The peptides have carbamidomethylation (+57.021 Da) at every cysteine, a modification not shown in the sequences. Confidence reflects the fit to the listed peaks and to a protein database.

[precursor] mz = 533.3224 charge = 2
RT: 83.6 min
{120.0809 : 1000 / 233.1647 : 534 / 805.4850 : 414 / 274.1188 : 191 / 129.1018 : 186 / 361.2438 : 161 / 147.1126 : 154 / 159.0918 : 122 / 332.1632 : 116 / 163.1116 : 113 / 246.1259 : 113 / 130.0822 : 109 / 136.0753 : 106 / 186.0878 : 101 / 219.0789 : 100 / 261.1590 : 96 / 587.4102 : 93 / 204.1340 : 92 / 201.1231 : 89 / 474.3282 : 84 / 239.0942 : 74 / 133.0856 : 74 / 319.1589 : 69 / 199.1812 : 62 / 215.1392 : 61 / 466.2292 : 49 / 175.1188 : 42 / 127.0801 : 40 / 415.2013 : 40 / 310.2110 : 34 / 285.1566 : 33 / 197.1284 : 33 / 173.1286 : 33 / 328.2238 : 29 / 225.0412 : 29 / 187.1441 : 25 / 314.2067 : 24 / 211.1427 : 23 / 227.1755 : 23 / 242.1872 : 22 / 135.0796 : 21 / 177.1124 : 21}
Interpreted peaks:
immonium F	120.0809
y1-H2O	129.1018
y1	147.1126
LS-CO internal	173.1286
LT-CO internal	187.1441
LT-H2O internal	197.1284
LL-CO internal	199.1812
LS internal	201.1231
LT internal	215.1392
SM internal	219.0789
LL internal	227.1755
a2	233.1647
y2-H2O	242.1872
b2	261.1590
LLT-H2O internal	310.2110
LLT internal	328.2238
LSM internal	332.1632
y3	361.2438
y4	474.3282
y5	587.4102
y7	805.4850
Peptide call: FLSMLLTLK (confidence 99%)
Modified residues: none
Chemical formula: C51H88N10O12S
Calculated mass: 1064.6304 Da
Precursor error: -0.1 ppm
Bonds covered: 5 of 8
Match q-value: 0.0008
Protein's organism: Mus musculus
Precursor neutral mass: 1064.630 Da
Residues the ladder does not order: F1-L2, S3-M4, T7-L8

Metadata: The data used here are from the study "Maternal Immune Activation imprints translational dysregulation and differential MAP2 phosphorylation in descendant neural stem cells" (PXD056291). The sample was prepared from Mus musculus. Conditions of this sample: material: neural stem cell line from fetal forebrain. Digestion was done with trypsin. Tandem mass spectra were obtained on Q Exactive.